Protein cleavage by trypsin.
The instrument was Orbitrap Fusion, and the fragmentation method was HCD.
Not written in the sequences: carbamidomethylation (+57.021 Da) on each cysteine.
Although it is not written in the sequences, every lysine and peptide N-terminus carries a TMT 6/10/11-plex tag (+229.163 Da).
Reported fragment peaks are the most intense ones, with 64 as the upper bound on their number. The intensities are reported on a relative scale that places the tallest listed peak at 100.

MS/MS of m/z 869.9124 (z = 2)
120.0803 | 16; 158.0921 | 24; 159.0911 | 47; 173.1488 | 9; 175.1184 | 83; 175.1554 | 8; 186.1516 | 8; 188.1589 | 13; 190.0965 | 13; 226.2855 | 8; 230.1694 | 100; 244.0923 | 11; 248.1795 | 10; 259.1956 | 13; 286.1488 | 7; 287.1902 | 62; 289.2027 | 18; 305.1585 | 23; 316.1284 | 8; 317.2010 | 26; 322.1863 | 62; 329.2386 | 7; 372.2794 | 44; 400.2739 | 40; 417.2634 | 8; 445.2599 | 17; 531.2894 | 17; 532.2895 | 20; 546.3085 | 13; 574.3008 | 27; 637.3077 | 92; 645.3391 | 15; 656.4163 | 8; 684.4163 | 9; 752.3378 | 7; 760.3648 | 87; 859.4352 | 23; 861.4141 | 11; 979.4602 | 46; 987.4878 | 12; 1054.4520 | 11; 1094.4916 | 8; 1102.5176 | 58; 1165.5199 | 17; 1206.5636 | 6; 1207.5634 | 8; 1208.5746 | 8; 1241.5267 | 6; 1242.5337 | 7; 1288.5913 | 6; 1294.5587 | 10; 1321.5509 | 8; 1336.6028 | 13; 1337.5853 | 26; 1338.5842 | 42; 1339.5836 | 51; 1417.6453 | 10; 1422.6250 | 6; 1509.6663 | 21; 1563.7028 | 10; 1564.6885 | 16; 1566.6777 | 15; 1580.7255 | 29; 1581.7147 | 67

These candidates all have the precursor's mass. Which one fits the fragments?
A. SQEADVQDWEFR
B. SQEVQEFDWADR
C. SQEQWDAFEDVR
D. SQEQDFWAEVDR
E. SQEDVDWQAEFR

SQEADVQDWEFR, option A. Matched b and y fragment ions: 19 for A, 8 for B, 8 for C, 8 for D and 11 for E.

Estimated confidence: 99%
Ions assigned:
| m/z | ion |
|---|---|
| 230.1694 | whole tag |
| 637.3077 | y4 |
| 760.3648 | b5 |
| 175.1184 | y1 |
| 322.1863 | y2 |
| 1102.5176 | b8 |
| 159.0911 | Imm-W |
| 979.4602 | y7 |
| 574.3008 | b3 |
| 317.2010 | b1 |
| 158.0921 | y1-17 |
| 305.1585 | y2-17 |
| 859.4352 | b6 |
| 289.2027 | a1 |
| 1165.5199 | y9 |
| 445.2599 | b2 |
| 120.0803 | Imm-F |
| 645.3391 | b4 |
| 546.3085 | a3 |
| 987.4878 | b7 |
| 244.0923 | internal-QD |
| 1294.5587 | y10 |
| 1417.6453 | b10 |
| 417.2634 | a2 |
| 316.1284 | internal-WE |
| 1094.4916 | y8 |
| 752.3378 | y5 |
| 1288.5913 | b9 |
| 1422.6250 | y11 |